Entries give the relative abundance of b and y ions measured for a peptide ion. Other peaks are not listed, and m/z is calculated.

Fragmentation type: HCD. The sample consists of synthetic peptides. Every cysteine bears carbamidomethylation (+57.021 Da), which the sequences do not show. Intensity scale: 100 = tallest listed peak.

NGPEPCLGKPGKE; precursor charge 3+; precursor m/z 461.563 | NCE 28
148.060	6	y1
172.072	8	b2
215.618	1	y4²⁺
279.666	1	y5²⁺
308.177	10	y6²⁺
364.719	2	y7²⁺
398.167	2	b4
430.230	23	y4
444.734	6	y8²⁺
493.260	100	y9²⁺
557.782	6	y10²⁺
606.308	10	y11²⁺
615.346	17	y6
634.819	5	y12²⁺
728.430	12	y7
888.461	5	y8
985.514	14	y9

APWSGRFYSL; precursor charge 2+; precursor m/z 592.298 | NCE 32
132.102	7	y1
169.097	18	b2
219.134	10	y2
355.176	3	b3
401.703	1	b7²⁺
442.208	2	b4
483.235	1	b8²⁺
508.253	2	y8²⁺
526.751	1	b9²⁺
556.780	36	y9²⁺
655.331	2	b6
685.367	1	y5
742.388	19	y6
802.399	3	b7
829.420	93	y7
965.463	5	b8
1015.500	100	y8
1052.495	2	b9
1112.552	8	y9

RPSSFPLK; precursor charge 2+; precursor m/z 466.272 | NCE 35
147.113	39	y1
254.161	1	b2
260.197	4	y2
288.150	3	b5²⁺
336.677	7	b6²⁺
357.250	13	y3
388.221	2	y7²⁺
428.225	11	b4
504.318	1	y4
575.294	100	b5
591.350	1	y5
672.346	2	b6
775.435	4	y7
785.430	22	b7

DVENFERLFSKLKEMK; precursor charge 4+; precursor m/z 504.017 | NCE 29
147.113	3	y1
215.103	10	b2
278.153	8	y2
324.691	1	y5²⁺
344.145	1	b3
388.739	1	y6²⁺
407.196	1	y3
427.257	1	y10³⁺
432.255	1	y7²⁺
470.271	2	y11³⁺
505.789	1	y8²⁺
519.294	4	y12³⁺
535.291	2	y4
536.291	1	b13³⁺
557.308	18	y13³⁺
562.331	1	y9²⁺
600.322	100	y14³⁺
633.345	3	y15³⁺
640.381	1	y10²⁺
648.375	3	y5
704.903	2	y11²⁺
776.470	1	y6
778.437	5	y12²⁺
835.458	1	y13²⁺
863.502	2	y7

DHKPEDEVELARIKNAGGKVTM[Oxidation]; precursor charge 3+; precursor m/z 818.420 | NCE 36
166.053	11	y1
253.093	100	b2
267.101	16	y2
276.147	2	y5²⁺
366.169	2	y3
381.188	15	b3
494.264	1	y4
551.286	1	y5
608.307	2	y6
679.344	2	y7
793.387	2	y8
866.475	2	y16²⁺
923.988	3	y17²⁺
1037.036	15	y19²⁺
1101.083	2	y20²⁺

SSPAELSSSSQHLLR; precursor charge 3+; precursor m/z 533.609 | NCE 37
175.071	25	b2
175.119	31	y1
269.677	11	y4²⁺
272.124	2	b3
288.203	29	y2
377.222	6	y6²⁺
401.287	38	y3
420.738	11	y7²⁺
464.254	27	y8²⁺
507.770	42	y9²⁺
538.346	51	y4
564.312	28	y10²⁺
628.833	14	y11²⁺
664.352	16	y12²⁺
666.405	19	y5
712.878	3	y13²⁺
753.437	32	y6
840.469	44	y7
927.501	55	y8
1014.533	100	y9
1127.617	29	y10
1256.659	10	y11
1327.696	7	y12

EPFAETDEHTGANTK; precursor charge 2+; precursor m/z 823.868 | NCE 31
147.113	17	y1
227.103	13	b2
248.160	24	y2
362.203	23	y3
364.688	3	y7²⁺
374.171	5	b3
429.209	3	y8²⁺
433.241	9	y4
445.208	15	b4
486.723	2	y9²⁺
490.262	46	y5
537.247	20	y10²⁺
591.310	56	y6
601.768	15	y11²⁺
637.286	33	y12²⁺
675.298	3	b6
710.821	29	y13²⁺
728.369	47	y7
759.347	28	y14²⁺
790.325	3	b7
857.411	43	y8
919.368	2	b8
972.438	47	y9
1056.427	14	b9
1073.486	100	y10
1157.475	3	b10
1202.528	63	y11
1214.496	2	b11
1273.566	44	y12
1285.533	4	b12
1420.634	33	y13

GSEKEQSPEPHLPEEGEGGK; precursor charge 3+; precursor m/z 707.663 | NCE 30
145.061	5	b2
147.113	10	y1
261.156	12	y3
401.682	9	y8²⁺
447.220	7	y5
526.754	8	y10²⁺
531.241	7	b5
575.280	55	y11²⁺
576.262	15	y6
603.773	42	b11²⁺
659.299	13	b6
660.315	34	b12²⁺
688.328	13	y13²⁺
731.844	17	y14²⁺
746.332	10	b7
802.358	100	y8
860.395	23	y16²⁺
915.442	28	y9
924.442	8	y17²⁺
972.427	25	b9
1052.501	6	y10
1149.553	7	y11

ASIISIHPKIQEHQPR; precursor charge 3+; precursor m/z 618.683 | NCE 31
159.076	14	b2
175.119	23	y1
269.148	2	y4²⁺
272.160	18	b3
385.245	3	b4
397.699	2	y6²⁺
400.230	6	y3
472.277	4	b5
518.288	5	y8²⁺
537.289	13	y4
566.815	78	y9²⁺
635.344	58	y10²⁺
666.332	7	y5
691.886	14	y11²⁺
735.402	100	y12²⁺
791.939	92	b14²⁺
791.944	92	y13²⁺
794.390	13	y6
840.465	9	b15²⁺
848.486	19	y14²⁺
892.002	7	y15²⁺
907.474	9	y7
1035.569	6	y8
1132.622	50	y9
1269.681	3	y10

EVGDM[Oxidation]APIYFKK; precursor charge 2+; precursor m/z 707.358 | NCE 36
147.113	27	y1
229.118	12	b2
275.208	38	y2
398.242	8	y6²⁺
422.276	42	y3
507.278	3	y8²⁺
585.340	45	y4
593.302	6	y10²⁺
698.424	7	y5
795.476	100	y6
866.513	28	y7
992.439	3	b9
1013.549	7	y8
1185.597	13	y10

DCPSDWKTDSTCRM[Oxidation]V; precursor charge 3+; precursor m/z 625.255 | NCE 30
118.086	9	y1
265.122	2	y2
276.065	29	b2
581.253	3	y4
650.295	8	y10²⁺
682.301	5	y5
707.808	5	y11²⁺
751.324	18	y12²⁺
769.333	7	y6
799.851	100	y13²⁺
884.360	6	y7
985.408	13	y8
1113.503	3	y9